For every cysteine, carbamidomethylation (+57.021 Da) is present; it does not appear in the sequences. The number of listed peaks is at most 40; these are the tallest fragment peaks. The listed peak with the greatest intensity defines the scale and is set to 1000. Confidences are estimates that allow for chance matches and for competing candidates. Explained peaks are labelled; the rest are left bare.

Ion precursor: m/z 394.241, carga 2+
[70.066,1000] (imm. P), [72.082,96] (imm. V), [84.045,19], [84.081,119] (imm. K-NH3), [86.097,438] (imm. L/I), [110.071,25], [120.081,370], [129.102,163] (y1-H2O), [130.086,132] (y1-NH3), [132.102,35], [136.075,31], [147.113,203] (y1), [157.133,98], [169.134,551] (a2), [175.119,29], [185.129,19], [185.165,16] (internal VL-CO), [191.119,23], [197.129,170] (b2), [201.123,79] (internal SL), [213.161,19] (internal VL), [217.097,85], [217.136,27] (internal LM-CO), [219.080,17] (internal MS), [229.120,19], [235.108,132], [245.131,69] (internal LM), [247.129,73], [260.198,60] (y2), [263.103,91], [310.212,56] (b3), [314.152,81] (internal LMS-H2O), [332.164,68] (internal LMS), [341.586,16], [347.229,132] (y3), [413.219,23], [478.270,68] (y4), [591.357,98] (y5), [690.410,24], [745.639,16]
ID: PVLMSLK (prob. 99%)
Modifications: none; Elemental formula: C36H66N8O9S; Calculated mass: 786.4673 Da; Share of listed intensity explained: 76%; Backbone bonds with an ion: 5 of 6; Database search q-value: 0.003; Protein: Coronin (CORO2B, A0ABI7Z424); Location: 421-427; Protein's organism: Felis catus; Neutral mass: 786.467 Da; Order not fixed by the main ion series: P1-V2

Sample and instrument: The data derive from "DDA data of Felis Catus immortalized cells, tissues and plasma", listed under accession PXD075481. Sample: Felis catus. The sample: material: brain tissue; health: healthy. Proteolysis was carried out with trypsin. These are HCD spectra acquired on Q Exactive HF.